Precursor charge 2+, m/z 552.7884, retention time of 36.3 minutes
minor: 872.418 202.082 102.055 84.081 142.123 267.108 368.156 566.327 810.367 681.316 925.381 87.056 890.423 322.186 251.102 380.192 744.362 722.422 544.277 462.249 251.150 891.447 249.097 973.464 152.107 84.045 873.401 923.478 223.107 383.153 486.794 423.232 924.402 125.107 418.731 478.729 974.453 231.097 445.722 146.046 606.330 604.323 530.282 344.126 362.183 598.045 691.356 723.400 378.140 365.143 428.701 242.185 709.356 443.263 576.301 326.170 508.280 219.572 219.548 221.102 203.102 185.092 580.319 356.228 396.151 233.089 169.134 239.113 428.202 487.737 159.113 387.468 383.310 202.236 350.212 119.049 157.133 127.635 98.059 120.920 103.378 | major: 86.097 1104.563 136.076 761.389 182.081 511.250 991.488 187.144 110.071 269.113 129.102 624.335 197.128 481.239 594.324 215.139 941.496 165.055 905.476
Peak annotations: 84.045 immonium E-H2O | 84.081 immonium K-NH3 | 86.097 immonium L/I | 87.056 immonium N | 102.055 immonium E | 110.071 immonium H | 136.076 immonium Y | 182.081 y1 | 187.144 a2 | 197.128 b2-H2O | 202.082 int NS | 203.102 int TE-CO | 215.139 b2 | 231.097 int TE | 239.113 int EH-CO | 242.185 int LK | 249.097 int EH-H2O | 251.102 y2-H2O | 251.150 int HL | 267.108 int EH | 269.113 y2 | 326.170 b3-H2O | 356.228 int LKN | 362.183 int EHL-H2O | 365.143 y3-H2O | 368.156 int TEH | 380.192 int EHL | 383.153 y3 | 418.731 b7(2+) | 443.263 int LKNS | 445.722 y7(2+) | 462.249 b8(2+) | 481.239 b4 | 487.737 y8-NH3(2+) | 511.250 y4 | 544.277 p-NH3(2+) | 566.327 a5 | 594.324 b5 | 606.330 y5-H2O | 624.335 y5 | 722.422 b6 | 744.362 y6-NH3 | 761.389 y6 | 872.418 y7-H2O | 873.401 y7-NH3 | 890.423 y7 | 905.476 b8-H2O | 973.464 y8-H2O | 974.453 y8-NH3 | 991.488 y8 | 1104.563 p
Proposed sequence: LTEHLKNSY
Reliability: confident, 99%
Competing matches: none
Intensity explained: 78% | Bonds covered: 8 of 8

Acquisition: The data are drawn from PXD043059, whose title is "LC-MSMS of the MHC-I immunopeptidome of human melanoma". Sample source (organism): Homo sapiens. Sample conditions: extract: MHC class I immunoprecipitated peptides. The peptides were measured without protease digestion. Instrument = orbitrap.